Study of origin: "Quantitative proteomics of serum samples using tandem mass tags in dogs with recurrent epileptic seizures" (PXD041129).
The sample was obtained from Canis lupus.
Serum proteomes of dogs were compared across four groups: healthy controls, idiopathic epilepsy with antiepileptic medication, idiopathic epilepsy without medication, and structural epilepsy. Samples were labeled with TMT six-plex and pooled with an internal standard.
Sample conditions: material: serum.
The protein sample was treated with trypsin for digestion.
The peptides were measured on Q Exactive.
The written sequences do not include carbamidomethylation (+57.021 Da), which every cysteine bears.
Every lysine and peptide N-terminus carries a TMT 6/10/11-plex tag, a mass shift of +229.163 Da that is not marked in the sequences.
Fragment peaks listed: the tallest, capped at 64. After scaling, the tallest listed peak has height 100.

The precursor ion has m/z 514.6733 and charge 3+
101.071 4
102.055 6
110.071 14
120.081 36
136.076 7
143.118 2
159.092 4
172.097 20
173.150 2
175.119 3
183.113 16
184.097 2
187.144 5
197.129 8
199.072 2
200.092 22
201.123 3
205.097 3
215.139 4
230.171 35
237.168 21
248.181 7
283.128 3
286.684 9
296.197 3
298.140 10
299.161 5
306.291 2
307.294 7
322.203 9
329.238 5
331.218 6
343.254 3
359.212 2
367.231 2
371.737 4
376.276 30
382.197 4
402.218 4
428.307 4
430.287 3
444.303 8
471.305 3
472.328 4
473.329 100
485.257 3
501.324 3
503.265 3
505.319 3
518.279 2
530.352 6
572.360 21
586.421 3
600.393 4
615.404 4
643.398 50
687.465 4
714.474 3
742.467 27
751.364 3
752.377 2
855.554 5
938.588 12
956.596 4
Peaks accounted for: y_1 +K 376.28 | y_2 +P 473.33 | y_2²⁺ 237.17 | y_4 +TI 687.47 | b_1 +T 331.22 | b_2 +I 444.30 | b_3 +Q 572.36 | b_4 +A 643.40 | b_5 +V 742.47 | b_6 +L 855.55 | b_7 +T 956.60 | b_7-H2O 938.59 | a_4 615.40 | a_5 714.47 | internal LT-CO 187.14 | internal LT-H2O 197.13 | internal LT 215.14 | Q immonium 101.07 | tag ion 230.17
Sequence: TIQAVLTIPK
Posterior probability: 99%
Alternative assignments: nothing close
Elemental formula: C66[13C]8H130N14[15N]2O18
Error: +1.5 ppm
Cleavages seen: 9 of 9
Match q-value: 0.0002
Protein: Serpin family F member 1 (SERPINF1, A0A8C0PWC9)
Protein positions: 307-316
Neutral mass: 1540.998 Da
Residues the ladder does not order: none